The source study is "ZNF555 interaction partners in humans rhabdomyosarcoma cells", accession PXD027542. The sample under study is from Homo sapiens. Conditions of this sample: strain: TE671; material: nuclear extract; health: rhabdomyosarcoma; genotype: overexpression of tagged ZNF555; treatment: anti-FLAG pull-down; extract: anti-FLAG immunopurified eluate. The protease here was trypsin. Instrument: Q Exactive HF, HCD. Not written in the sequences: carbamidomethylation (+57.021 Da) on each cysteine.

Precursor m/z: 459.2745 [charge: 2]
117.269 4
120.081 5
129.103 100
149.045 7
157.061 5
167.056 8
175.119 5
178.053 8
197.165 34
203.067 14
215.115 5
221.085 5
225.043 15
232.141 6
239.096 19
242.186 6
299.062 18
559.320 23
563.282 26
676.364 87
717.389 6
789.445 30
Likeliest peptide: KILTTEGR [99%]
Mods: none | Chemical formula: C39H72N12O13 | Calculated mass: 916.5342 Da | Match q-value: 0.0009 | Taxon: Homo sapiens | Precursor neutral mass: 916.534 Da | Order taken from the database: T4-E6
Labelled peaks:
- 175.12: y1+
- 232.14: y2+
- 563.28: y5+
- 676.36: y6+
- 789.45: y7+
- 242.19: b2+
- 215.12: y2-NH3+